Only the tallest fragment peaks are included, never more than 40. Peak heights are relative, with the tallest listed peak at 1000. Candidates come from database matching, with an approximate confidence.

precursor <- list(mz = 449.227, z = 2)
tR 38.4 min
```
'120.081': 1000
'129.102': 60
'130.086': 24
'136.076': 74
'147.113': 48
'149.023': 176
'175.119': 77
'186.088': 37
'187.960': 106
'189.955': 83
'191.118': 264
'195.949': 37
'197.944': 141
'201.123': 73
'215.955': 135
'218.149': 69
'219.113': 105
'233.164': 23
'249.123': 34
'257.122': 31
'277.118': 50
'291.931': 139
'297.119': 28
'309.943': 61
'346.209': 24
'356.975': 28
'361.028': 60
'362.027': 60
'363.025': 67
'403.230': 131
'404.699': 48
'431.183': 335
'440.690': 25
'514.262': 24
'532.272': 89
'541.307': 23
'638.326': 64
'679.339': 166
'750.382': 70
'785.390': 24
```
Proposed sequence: FAFEGQAK
Posterior probability: 99%
Elemental formula: C42H60N10O12
Theoretical neutral mass: 896.4392 Da
Share of listed intensity explained: 56%
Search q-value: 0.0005
Fragment annotation:
y(1)	147.113
y(2)	218.149
y(3)	346.209
y(4)	403.230
y(5)	532.272
y(6)	679.339
y(7)	750.382
b(2)	219.113
y(1)-H2O	129.102
y(1)-NH3	130.086
y(2)-NH3	201.123
y(5)-H2O	514.262
a(2)	191.118
GQ internal	186.088
FE-CO internal	249.123
GQA internal	257.122
FE internal	277.118
imm F	120.081

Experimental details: Peptides were generated by digestion with trypsin.